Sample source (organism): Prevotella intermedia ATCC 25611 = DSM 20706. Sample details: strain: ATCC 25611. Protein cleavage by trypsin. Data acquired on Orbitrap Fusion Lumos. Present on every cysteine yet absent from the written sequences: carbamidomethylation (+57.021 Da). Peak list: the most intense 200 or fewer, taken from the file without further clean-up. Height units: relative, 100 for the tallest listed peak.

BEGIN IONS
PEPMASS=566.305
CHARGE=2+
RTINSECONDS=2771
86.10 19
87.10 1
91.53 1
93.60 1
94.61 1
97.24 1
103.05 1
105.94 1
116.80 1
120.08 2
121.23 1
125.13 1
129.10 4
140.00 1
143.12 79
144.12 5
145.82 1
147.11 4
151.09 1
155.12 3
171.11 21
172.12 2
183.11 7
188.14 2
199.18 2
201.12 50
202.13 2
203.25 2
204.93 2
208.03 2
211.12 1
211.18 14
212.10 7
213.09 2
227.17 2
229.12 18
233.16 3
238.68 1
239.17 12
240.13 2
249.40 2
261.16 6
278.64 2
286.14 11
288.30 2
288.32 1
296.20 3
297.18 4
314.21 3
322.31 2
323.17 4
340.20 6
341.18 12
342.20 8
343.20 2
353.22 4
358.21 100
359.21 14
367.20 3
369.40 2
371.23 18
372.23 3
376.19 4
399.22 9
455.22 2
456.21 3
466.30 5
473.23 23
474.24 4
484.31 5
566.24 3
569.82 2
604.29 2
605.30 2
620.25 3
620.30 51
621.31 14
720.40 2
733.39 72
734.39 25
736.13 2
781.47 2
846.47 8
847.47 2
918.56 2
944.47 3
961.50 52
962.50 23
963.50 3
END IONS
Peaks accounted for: 86.10 (L/I immonium), 87.10 (L/I immonium isotope), 120.08 (F immonium), 129.10 (y1-H2O), 143.12 (a2), 144.12 (a2 isotope), 147.11 (y1), 171.11 (b2), 172.12 (b2 isotope), 199.18 (int. LI-CO), 201.12 (int. LN[Deamidated]-CO), 202.13 (int. LN[Deamidated]-CO isotope), 212.10 (int. PN), 213.09 (int. DP), 227.17 (int. LI), 229.12 (int. LN[Deamidated]), 261.16 (y2), 286.14 (b3), 340.20 (y3-H2O), 341.18 (y3-NH3), 342.20 (int. LN[Deamidated]L), 343.20 (int. LN[Deamidated]L isotope), 358.21 (y3), 359.21 (y3 isotope), 367.20 (y6(2+)), 371.23 (a4), 372.23 (a4 isotope), 376.19 (int. IFD), 399.22 (b4), 455.22 (y4-H2O), 456.21 (y4-NH3), 473.23 (y4), 474.24 (y4 isotope), 620.30 (y5), 621.31 (y5 isotope), 733.39 (y6), 734.39 (y6 isotope), 846.47 (y7), 847.47 (y7 isotope), 944.47 (y8-NH3), 961.50 (y8), 962.50 (y8 isotope), 963.50 (y8 2nd isotope)
Match: GLN[Deamidated]LIFDPNK 99%
Mods: deamidation on N3
Formula: C52H82N12O16
Calculated monoisotopic mass: 1130.5972 Da
Matched intensity: 86%
Backbone bonds with an ion: 8 of 9
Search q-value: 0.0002